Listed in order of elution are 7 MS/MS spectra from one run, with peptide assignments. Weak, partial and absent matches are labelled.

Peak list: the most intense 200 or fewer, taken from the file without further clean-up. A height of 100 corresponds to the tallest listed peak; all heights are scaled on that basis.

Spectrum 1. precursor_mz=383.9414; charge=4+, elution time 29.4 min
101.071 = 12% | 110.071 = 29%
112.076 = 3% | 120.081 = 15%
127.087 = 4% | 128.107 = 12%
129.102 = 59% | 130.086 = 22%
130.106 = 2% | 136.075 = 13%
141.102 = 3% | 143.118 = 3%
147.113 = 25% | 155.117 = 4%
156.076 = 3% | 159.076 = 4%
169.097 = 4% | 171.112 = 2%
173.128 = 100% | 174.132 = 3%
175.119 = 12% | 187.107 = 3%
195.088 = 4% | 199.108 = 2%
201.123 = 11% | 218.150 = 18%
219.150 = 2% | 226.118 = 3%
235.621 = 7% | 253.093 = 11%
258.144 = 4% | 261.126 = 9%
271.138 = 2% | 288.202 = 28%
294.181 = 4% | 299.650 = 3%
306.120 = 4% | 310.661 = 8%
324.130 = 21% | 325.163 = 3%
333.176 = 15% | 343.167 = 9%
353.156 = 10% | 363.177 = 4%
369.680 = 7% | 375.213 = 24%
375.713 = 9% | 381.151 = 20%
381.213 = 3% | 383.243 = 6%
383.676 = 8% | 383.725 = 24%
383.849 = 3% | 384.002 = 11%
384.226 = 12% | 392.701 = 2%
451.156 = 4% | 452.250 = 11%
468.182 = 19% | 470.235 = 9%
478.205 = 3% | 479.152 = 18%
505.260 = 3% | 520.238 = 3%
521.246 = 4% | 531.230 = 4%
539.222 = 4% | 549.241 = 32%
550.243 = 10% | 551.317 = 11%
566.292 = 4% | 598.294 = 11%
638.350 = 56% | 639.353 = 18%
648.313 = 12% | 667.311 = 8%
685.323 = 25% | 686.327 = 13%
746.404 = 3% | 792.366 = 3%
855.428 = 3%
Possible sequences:
1) TVADHGPAVSGAHN(deam)AK (0.99)
PTMs: deamidation on N14
Elemental formula: C64H101N21O23
Measured neutral mass: 1531.736 Da
Labelled peaks:
ion	m/z
immonium H	110.071
y1-H2O	129.102
y1-NH3	130.086
y1-H2O M+1	130.106
y1	147.113
a2	173.128
a2 M+1	174.132
b2	201.123
y2	218.150
GPA internal	226.118
y4++	235.621
AVS internal	258.144
y5++	271.138
y6++	299.650
ADH internal	324.130
y3	333.176
y7++	343.167
SGAH internal	353.156
HGPA internal	363.177
ADHG internal	381.151
y8++	392.701
y4	470.235
y11++	505.260
y6	598.294
y7-H2O	667.311
y7	685.323
y7 M+1	686.327
y9	855.428

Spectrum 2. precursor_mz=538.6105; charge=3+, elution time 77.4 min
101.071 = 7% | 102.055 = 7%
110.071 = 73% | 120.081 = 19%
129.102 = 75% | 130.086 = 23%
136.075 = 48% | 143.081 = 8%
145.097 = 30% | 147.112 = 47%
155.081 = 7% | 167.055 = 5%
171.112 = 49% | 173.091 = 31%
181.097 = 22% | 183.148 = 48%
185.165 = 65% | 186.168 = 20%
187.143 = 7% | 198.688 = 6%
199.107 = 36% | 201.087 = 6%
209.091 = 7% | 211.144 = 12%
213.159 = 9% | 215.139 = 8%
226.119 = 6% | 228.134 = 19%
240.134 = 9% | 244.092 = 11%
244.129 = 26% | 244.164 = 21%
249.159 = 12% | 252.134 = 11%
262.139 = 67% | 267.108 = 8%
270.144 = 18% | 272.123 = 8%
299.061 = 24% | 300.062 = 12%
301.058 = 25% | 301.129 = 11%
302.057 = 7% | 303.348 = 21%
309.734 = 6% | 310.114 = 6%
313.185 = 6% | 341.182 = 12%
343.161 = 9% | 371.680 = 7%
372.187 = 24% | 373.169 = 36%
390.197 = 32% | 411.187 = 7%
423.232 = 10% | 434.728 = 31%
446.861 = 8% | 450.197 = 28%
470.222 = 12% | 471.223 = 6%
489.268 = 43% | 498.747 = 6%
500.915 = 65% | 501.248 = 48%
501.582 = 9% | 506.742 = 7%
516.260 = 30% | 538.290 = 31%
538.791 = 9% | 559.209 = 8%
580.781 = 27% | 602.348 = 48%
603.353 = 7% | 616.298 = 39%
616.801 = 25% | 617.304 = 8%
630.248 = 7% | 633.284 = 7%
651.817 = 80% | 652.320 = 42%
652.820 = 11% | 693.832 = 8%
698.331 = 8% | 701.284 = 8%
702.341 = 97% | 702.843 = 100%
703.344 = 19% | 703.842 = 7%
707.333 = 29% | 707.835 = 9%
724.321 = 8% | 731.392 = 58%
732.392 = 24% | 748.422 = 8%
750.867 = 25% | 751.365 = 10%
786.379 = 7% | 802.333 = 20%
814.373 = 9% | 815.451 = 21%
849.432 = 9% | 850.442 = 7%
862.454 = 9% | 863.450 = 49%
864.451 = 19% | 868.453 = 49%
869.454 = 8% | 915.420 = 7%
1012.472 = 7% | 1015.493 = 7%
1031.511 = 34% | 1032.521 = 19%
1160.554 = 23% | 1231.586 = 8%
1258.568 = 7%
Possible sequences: no reliable match
Measured neutral mass: 1612.810 Da

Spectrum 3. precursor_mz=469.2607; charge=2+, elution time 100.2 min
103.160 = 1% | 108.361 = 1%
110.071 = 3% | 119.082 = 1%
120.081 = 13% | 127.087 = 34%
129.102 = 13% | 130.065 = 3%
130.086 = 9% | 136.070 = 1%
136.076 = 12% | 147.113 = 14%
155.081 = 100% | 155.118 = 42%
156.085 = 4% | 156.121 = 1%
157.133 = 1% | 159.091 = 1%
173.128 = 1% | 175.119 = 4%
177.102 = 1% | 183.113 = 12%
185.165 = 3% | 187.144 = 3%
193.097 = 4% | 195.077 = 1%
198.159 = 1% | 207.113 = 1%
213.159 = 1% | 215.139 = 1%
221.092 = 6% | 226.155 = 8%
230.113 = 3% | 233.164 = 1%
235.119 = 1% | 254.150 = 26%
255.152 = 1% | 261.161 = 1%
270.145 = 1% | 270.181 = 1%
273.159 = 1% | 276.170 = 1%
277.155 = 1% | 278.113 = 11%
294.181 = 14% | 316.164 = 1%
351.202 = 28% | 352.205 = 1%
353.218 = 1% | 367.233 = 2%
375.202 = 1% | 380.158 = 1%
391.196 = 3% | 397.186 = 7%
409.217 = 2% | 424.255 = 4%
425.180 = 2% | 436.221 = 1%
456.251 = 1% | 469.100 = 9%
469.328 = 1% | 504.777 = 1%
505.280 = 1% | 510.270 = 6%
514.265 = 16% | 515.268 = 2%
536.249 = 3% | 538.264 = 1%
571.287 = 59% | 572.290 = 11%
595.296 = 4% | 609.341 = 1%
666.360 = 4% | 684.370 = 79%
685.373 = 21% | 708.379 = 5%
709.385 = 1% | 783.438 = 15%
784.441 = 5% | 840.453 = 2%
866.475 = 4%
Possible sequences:
1) (+26)-AGVLGYGFK (0.85)
2) something else (0.15)
PTMs: an acetaldehyde adduct on the N-terminus
Measured neutral mass: 936.507 Da
Labelled peaks:
ion	m/z
immonium F	120.081
a2	127.087
y1-H2O	129.102
y1-NH3	130.086
immonium Y	136.076
y1	147.113
b2	155.081
b2 M+1	156.085
VL-CO internal	185.165
GY-CO internal	193.097
VL internal	213.159
GY internal	221.092
a3	226.155
b3	254.150
b3 M+1	255.152
GVL internal	270.181
y2-H2O	276.170
y2-NH3	277.155
GYG internal	278.113
y2	294.181
y3	351.202
y3 M+1	352.205
b4	367.233
LGYG internal	391.196
b5	424.255
GYGF internal	425.180
y4	514.265
y4 M+1	515.268
y5	571.287
y5 M+1	572.290
y6	684.370
y6 M+1	685.373
y7	783.438
y7 M+1	784.441
y8	840.453

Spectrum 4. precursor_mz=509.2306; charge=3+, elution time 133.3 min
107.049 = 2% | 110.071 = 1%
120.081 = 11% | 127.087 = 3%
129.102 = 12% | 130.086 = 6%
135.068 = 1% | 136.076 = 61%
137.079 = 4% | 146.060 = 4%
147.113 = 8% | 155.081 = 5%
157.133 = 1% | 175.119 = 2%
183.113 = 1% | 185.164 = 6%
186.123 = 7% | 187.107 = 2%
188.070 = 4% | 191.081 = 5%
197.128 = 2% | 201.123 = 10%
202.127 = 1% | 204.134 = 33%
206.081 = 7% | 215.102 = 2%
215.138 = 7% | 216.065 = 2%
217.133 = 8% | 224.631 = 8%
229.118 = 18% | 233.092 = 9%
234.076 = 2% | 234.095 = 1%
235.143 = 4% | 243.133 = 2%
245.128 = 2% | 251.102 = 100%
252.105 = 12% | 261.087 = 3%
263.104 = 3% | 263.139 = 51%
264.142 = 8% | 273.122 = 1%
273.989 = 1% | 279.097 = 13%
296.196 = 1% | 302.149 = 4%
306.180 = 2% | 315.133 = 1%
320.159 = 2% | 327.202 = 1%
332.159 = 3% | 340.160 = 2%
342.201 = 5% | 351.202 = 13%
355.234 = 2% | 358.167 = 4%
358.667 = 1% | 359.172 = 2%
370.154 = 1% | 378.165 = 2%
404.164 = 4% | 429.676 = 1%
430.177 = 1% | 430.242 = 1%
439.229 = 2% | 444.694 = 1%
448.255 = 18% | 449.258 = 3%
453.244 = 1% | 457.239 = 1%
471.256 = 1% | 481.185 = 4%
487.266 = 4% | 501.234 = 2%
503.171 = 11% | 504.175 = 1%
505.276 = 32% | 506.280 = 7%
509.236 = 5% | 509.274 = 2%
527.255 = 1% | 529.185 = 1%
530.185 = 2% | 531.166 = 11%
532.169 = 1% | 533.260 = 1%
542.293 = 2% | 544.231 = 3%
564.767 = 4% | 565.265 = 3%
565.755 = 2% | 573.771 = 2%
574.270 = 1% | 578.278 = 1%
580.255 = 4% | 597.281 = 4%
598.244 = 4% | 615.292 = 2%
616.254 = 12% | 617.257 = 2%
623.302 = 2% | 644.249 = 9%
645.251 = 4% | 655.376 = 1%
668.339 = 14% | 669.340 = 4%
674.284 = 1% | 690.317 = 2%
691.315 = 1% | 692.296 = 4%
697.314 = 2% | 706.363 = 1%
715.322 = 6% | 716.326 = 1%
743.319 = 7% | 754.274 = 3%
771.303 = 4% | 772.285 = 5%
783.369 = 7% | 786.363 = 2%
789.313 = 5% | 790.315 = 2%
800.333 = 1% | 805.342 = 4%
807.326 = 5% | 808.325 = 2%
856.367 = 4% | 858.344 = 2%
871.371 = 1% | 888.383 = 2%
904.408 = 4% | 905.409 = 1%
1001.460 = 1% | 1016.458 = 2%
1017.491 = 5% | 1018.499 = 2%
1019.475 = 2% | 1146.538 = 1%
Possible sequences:
1) DYVELVDYGPFGK, carrying an aluminium ion in place of three protons (+23.958 Da) at an undetermined site (0.90)
Measured neutral mass: 1524.670 Da
Labelled peaks:
ion	m/z
immonium F	120.081
GP-CO internal	127.087
y1-H2O	129.102
y1-NH3	130.086
immonium Y	136.076
immonium Y M+1	137.079
y1	147.113
GP internal	155.081
y2-H2O	186.123
y2-NH3	187.107
y2	204.134
VD internal	215.102
PF-CO internal	217.133
y4++	224.631
YV-CO internal	235.143
PF internal	245.128
a2	251.102
a2 M+1	252.105
b2-H2O	261.087
YV internal	263.139
YV internal M+1	264.142
b2	279.097
GPF internal	302.149
y3	351.202
GPFG internal	359.172
b3	378.165
y4-H2O	430.242
y4	448.255
y4 M+1	449.258
E(al)LVD internal	481.185
a4	503.171
a4 M+1	504.175
y5	505.276
y5 M+1	506.280
b4	531.166
b4 M+1	532.169
y10-H2O++	565.755
y11-H2O++	615.292
a5	616.254
a5 M+1	617.257
b5	644.249
b5 M+1	645.251
y6	668.339
y6 M+1	669.340
y12-NH3++	697.314
a6	715.322
a6 M+1	716.326
b6	743.319
y7	783.369
b7	858.344

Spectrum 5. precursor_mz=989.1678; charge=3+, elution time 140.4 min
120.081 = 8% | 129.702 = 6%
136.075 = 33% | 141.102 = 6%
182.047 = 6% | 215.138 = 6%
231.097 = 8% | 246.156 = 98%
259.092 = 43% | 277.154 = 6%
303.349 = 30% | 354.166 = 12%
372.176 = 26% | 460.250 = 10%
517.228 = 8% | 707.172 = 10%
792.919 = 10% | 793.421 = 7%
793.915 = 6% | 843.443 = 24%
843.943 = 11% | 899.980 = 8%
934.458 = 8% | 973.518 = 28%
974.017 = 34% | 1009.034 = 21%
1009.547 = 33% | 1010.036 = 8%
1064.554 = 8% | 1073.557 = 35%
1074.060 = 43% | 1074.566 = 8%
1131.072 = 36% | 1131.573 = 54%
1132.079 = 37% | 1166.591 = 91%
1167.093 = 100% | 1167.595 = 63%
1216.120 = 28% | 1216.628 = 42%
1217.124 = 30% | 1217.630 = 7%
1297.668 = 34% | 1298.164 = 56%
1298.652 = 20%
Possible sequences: unassigned
Measured neutral mass: 2964.482 Da

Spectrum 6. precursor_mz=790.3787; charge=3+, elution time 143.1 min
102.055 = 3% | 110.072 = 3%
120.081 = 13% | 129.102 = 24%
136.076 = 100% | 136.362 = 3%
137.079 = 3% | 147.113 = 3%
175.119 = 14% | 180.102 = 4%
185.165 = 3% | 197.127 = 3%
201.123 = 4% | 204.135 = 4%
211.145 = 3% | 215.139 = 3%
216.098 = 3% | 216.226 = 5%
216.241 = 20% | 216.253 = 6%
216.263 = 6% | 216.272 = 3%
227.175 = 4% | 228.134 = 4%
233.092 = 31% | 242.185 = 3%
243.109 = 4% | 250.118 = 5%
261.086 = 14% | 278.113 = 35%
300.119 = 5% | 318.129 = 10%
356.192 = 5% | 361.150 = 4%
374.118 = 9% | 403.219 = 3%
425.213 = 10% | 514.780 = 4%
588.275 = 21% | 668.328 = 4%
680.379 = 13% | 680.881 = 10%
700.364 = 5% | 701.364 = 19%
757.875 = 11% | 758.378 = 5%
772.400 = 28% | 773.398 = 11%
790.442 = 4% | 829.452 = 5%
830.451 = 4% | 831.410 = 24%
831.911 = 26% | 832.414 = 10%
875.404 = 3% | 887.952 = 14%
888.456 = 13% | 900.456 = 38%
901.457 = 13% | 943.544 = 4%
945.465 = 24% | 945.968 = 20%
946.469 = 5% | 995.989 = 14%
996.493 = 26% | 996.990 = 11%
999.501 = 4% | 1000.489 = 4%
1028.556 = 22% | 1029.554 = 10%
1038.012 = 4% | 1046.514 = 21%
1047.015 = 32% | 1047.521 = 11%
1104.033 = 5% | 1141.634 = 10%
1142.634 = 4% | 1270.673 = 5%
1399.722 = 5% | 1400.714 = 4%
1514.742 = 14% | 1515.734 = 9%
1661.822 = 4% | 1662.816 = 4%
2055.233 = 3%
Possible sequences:
1) YNTTDIFDEELKQALYS(fo)YK (0.90)
PTMs: formylation on S17
Elemental formula: C108H157N23O37
Measured neutral mass: 2368.114 Da
Labelled peaks:
ion	m/z
immonium E	102.055
immonium F	120.081
y1-H2O	129.102
immonium Y	136.076
immonium Y M+1	137.079
y1	147.113
NT internal	216.098
LK internal	242.185
a2	250.118
b2-NH3	261.086
b2	278.113
TTD-H2O internal	300.119
TTD internal	318.129
b3-H2O	361.150
y3	425.213
y8++	514.780
y4	588.275
y11++	700.364
y5	701.364
y12++	757.875
y12++ M+1	758.378
y6	772.400
y6 M+1	773.398
y13++	831.410
y13++ M+1	831.911
y13++ M+2	832.414
y14++	887.952
y14++ M+1	888.456
y7	900.456
y7 M+1	901.457
y15++	945.465
y15++ M+1	945.968
y15++ M+2	946.469
y16++	995.989
y16++ M+1	996.493
y16++ M+2	996.990
y8	1028.556
y8 M+1	1029.554
y17-NH3++	1038.012
y17++	1046.514
y17++ M+1	1047.015
y17++ M+2	1047.521
y9	1141.634
y9 M+1	1142.634
y10	1270.673
y11	1399.722
y11 M+1	1400.714
y12	1514.742
y12 M+1	1515.734
y13	1661.822
y13 M+1	1662.816

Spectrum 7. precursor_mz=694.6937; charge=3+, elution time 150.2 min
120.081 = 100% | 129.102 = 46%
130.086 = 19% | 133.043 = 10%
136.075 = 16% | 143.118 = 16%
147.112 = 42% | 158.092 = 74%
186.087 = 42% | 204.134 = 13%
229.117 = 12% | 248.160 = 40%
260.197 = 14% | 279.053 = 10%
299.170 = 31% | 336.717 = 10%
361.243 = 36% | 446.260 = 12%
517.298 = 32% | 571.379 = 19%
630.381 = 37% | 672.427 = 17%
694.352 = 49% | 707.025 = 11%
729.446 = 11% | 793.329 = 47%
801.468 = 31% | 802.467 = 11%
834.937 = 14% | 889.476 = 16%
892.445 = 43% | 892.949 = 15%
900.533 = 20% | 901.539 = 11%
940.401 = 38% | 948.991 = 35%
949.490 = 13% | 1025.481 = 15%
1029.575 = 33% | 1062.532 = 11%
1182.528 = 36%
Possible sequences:
1) NALDELDFLEVETPIITK plus a sodium ion in place of a proton (+21.982 Da), site not determined (0.90)
Measured neutral mass: 2081.059 Da
Labelled peaks:
ion	m/z
immonium F	120.081
y1-H2O	129.102
y1-NH3	130.086
y1	147.112
a2	158.092
b2	186.087
LD internal	229.117
y2	248.160
b3	299.170
y6++	336.717
y3	361.243
y5	571.379
y6	672.427
b7	793.329
y7	801.468
y7 M+1	802.467
y14++	834.937
y15++	892.445
y15++ M+1	892.949
y8	900.533
y8 M+1	901.539
b8	940.401
y16++	948.991
y16++ M+1	949.490
y9	1029.575
b10	1182.528

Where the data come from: Sample conditions: organism: microbial mat metagenome (Epsilon- and Gammaproteobacteria); material: filamentous microbial biofilm; setting: shallow-water marine gas vent, about 3 m depth; extract: total protein, Laemmli buffer and urea, in-gel trypsin digest; method: label-free nanoLC-MS/MS, C18, Q Exactive HF, data-dependent acquisition. Proteolytic enzyme: trypsin.